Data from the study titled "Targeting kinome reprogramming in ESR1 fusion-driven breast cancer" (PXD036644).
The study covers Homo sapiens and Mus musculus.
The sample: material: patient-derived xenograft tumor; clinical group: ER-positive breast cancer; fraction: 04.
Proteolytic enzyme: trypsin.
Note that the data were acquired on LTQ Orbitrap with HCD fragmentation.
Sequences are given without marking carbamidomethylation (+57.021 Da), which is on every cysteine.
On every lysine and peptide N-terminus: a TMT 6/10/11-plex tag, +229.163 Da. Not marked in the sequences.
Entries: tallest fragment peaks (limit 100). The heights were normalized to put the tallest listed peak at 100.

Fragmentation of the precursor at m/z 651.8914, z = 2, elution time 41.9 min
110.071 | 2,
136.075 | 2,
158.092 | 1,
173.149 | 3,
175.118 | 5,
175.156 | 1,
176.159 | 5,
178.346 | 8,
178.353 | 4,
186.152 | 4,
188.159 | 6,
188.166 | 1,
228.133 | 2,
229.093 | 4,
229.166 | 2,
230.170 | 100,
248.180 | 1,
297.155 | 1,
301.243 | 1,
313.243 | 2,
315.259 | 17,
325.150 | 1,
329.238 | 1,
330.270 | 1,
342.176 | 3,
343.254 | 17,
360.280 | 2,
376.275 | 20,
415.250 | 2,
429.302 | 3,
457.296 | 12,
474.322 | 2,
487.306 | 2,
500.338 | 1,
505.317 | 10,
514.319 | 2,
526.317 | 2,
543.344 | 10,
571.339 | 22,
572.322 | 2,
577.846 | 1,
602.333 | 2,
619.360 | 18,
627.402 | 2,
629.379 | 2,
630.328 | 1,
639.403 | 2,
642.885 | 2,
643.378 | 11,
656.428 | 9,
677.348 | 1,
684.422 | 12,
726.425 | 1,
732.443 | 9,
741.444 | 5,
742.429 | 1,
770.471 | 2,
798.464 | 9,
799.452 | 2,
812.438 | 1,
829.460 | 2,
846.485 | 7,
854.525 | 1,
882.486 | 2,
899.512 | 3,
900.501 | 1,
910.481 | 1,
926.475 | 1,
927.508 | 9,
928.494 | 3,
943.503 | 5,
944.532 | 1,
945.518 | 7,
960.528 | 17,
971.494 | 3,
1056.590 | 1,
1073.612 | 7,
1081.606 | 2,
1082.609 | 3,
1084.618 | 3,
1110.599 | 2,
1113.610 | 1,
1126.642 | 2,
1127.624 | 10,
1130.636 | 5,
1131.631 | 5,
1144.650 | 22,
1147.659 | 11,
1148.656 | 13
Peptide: INNLNEK [0.90]; or LNNLNEK [0.10]
Modified residues: only the fixed ones
Molecular formula: C51[13C]8H101N13[15N]2O17
Precursor error: -2.0 ppm
Intensity explained: 64%
Precursor neutral mass: 1301.768 Da
Order not shown by the fragments: none
Peak annotations for the leading candidate: intact tag at 230.170, b_3 at 571.339, y_1 at 376.275, y_3 at 619.360, a_1 at 315.259, y_6 at 960.528, b_1 at 343.254, b_2 at 457.296, b_4 at 684.422, p-NH3^2+ at 643.378, y_2 at 505.317, a_3 at 543.344, y_4 at 732.443, a_4 at 656.428, b_6 at 927.508, b_5 at 798.464, y_5 at 846.485, y_6-NH3 at 943.503, int(NN) at 229.093, int(NNL) at 342.176, a_2 at 429.302, a_6 at 899.512, a_5 at 770.471, y_3-NH3 at 602.333, y_2-H2O at 487.306, int(NL) at 228.133, p-H2O^2+ at 642.885, y_5-NH3 at 829.460, b_6-NH3 at 910.481